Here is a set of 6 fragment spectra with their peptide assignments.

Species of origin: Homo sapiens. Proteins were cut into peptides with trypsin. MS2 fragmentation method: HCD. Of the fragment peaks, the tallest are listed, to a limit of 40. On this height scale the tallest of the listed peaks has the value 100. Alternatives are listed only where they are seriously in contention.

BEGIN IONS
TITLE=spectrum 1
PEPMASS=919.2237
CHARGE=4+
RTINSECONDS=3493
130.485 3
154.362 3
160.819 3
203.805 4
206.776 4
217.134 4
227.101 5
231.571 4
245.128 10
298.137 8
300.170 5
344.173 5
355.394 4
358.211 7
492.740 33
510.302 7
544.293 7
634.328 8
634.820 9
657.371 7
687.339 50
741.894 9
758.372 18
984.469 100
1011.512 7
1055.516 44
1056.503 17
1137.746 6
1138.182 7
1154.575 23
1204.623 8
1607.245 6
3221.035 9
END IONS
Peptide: FPIWIVGSETHLTVFFAKDM[Oxidation]ALVAPEAPSEQAR
Certainty: probable, 90%
Alternatives: nothing close
Molecular formula: C170H257N41O48S
Backbone bonds with an ion: 10 of 32
Protein: Ubiquitin carboxyl-terminal hydrolase MINDY-3 (MINDY3, Q9H8M7)
Order not fixed by the main ion series: F1-P2, V6-H11, L12-L22, P25-E26, P28-R33
Identified fragments: 217.134 [a2] | 227.101 [internal-PE] | 245.128 [b2] | 298.137 [internal-APE] | 300.170 [internal-IW] | 344.173 [y6++] | 358.211 [b3] | 492.740 [y9++] | 510.302 [internal-PIWI] | 544.293 [b4] | 634.328 [b11++] | 657.371 [b5] | 687.339 [y6] | 758.372 [y7] | 984.469 [y9] | 1011.512 [b9-H2O] | 1055.516 [y10] | 1154.575 [y11]

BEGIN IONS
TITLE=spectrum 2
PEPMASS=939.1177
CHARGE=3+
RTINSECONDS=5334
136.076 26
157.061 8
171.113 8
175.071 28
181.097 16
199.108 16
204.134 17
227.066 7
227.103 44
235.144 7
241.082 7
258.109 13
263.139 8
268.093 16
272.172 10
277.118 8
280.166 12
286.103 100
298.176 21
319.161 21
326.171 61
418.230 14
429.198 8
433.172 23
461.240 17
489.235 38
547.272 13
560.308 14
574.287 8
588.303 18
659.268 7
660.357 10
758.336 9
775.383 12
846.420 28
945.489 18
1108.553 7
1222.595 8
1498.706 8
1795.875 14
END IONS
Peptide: [Acetyl]-DQFPEVYVPTVFENYVADIEVDGK
Certainty: secure, 99%
Alternatives: nothing close
Molecular formula: C130H187N27O43
Backbone bonds with an ion: 16 of 23
Protein: Transforming protein RhoA (RHOA, P61586)
Order not fixed by the main ion series: D1-Q2, P4-E5, Y7-V8, P9-V11, F12-E13, G23-K24
Identified fragments: 136.076 [imm(Y)] | 171.113 [internal-VA] | 181.097 [internal-PT-H2O] | 199.108 [internal-PT] | 204.134 [y2] | 227.103 [internal-PE] | 235.144 [internal-VY-CO] | 258.109 [a2] | 263.139 [internal-VY] | 268.093 [b2-H2O] | 277.118 [internal-FE] | 280.166 [internal-VPT-H2O] | 286.103 [b2] | 298.176 [internal-VPT] | 319.161 [y3] | 326.171 [internal-PEV] | 418.230 [y4] | 429.198 [internal-ADIE] | 433.172 [b3] | 461.240 [internal-YVPT] | 489.235 [internal-PEVY] | 547.272 [y5] | 574.287 [internal-PTVFE] | 588.303 [internal-PEVYV] | 659.268 [b5] | 660.357 [y6] | 758.336 [b6] | 775.383 [y7] | 846.420 [y8] | 945.489 [y9] | 1108.553 [y10] | 1222.595 [y11] | 1498.706 [y13] | 1795.875 [y16]

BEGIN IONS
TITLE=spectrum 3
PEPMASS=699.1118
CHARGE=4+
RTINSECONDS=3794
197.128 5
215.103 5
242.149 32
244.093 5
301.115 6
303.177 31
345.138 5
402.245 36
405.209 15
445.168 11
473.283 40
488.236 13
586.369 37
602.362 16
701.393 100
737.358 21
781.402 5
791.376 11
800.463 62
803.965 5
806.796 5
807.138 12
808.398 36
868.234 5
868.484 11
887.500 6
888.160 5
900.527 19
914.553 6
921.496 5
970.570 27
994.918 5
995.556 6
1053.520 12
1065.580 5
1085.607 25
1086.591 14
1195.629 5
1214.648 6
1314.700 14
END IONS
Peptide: LQYFGQALSGGQDLTQDGLVDLAVGAR picked at isotope +1
Certainty: probable, 90%
Alternatives: nothing close
Molecular formula: C122H194N34O41
Backbone bonds with an ion: 13 of 26
Protein: Integrin alpha-X (ITGAX, P20702)
Order not fixed by the main ion series: L1-Q2, F4-Q6, L8-L14, T15-Q16, G18-L19, G25-R27
Identified fragments: 215.103 [internal-VD] | 242.149 [b2] | 244.093 [internal-QD] | 301.115 [internal-GQD] | 303.177 [y3] | 345.138 [internal-TQD] | 402.245 [y4] | 405.209 [b3] | 473.283 [y5] | 586.369 [y6] | 701.393 [y7] | 737.358 [b6] | 791.376 [b7-NH3] | 800.463 [y8] | 808.398 [b7] | 970.570 [y10] | 1085.607 [y11] | 1195.629 [y12-H2O] | 1314.700 [y13]

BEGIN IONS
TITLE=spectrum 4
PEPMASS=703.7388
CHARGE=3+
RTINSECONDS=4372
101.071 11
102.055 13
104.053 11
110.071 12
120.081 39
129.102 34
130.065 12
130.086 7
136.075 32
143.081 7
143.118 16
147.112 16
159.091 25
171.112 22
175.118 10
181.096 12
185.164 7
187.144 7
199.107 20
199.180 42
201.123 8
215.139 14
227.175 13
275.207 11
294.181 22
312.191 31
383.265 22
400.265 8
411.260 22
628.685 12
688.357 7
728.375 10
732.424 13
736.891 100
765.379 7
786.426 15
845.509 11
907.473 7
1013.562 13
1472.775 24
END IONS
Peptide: LLPTLVPGVENMLTQVEKK
Certainty: probable, 90%
Alternatives: nothing close
Molecular formula: C95H165N23O28S
Backbone bonds with an ion: 7 of 18
Protein: EF-hand calcium-binding domain-containing protein 5 (EFCAB5, A4FU69)
Order not fixed by the main ion series: P3-L5, P7-M12, T14-E17
Identified fragments: 101.071 [imm(Q)] | 102.055 [imm(E)] | 104.053 [imm(M)] | 129.102 [y1-H2O] | 130.086 [y1-NH3] | 147.112 [y1] | 199.180 [a2] | 227.175 [b2] | 275.207 [y2] | 294.181 [internal-LPT-H2O] | 312.191 [internal-LPT] | 411.260 [internal-PTLV] | 728.375 [y13-NH3++] | 732.424 [y6] | 736.891 [y13++] | 786.426 [y14++] | 845.509 [y7] | 1472.775 [y13]

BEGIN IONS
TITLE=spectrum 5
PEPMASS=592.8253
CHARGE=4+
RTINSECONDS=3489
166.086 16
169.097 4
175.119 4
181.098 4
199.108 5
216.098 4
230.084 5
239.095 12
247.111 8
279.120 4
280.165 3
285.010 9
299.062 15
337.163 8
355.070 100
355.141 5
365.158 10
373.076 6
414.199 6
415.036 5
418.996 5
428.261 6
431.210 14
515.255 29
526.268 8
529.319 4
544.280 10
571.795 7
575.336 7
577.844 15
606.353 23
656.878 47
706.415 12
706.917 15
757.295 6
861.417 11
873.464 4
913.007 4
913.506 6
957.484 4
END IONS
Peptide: VM[Oxidation]PTVPTSQVTGPPPQPPPIRR
Certainty: probable, 90%
Alternatives: nothing close
Molecular formula: C105H174N30O30S
Backbone bonds with an ion: 8 of 21
Protein: AT-rich interactive domain-containing protein 1B (ARID1B, Q8NFD5)
Order not fixed by the main ion series: V1-M2, P3-V5, P6-Q9, P14-R21
Identified fragments: 175.119 [y1] | 247.111 [b2] | 280.165 [b3-CH4SO] | 414.199 [internal-PTSQ] | 526.268 [b5-H2O] | 529.319 [y9++] | 544.280 [b5] | 577.844 [y10++] | 606.353 [y11++] | 656.878 [y12++] | 706.415 [y13++] | 706.917 [y13++ iso1] | 913.007 [y17++] | 913.506 [y17++ iso1]

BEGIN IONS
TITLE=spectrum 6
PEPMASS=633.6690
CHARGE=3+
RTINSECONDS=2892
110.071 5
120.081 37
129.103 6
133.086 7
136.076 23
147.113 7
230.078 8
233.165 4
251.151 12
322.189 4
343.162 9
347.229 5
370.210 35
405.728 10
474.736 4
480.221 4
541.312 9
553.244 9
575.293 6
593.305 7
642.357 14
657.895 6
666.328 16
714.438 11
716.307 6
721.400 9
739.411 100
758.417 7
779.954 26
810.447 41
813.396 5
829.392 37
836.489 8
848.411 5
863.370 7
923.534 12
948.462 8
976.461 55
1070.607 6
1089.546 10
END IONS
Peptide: [Carbamyl]-IHVC[Carbamidomethyl]LYFIAPTGHSLK
Certainty: probable, 90%
Alternatives: nothing close
Molecular formula: C88H135N23O22S
Backbone bonds with an ion: 8 of 15
Protein: Septin-6 (SEPTIN6, Q14141)
Order not fixed by the main ion series: I1-Y6, G12-H13, S14-L15
Identified fragments: 110.071 [imm(H)] | 120.081 [imm(F)] | 129.103 [a1] | 136.076 [imm(Y)] | 147.113 [y1] | 347.229 [y3] | 370.210 [y7++] | 405.728 [y8++] | 480.221 [internal-PTGHS] | 541.312 [y5] | 593.305 [internal-PTGHSL] | 642.357 [y6] | 721.400 [y7-H2O] | 739.411 [y7] | 810.447 [y8] | 923.534 [y9] | 976.461 [b7] | 1070.607 [y10] | 1089.546 [b8]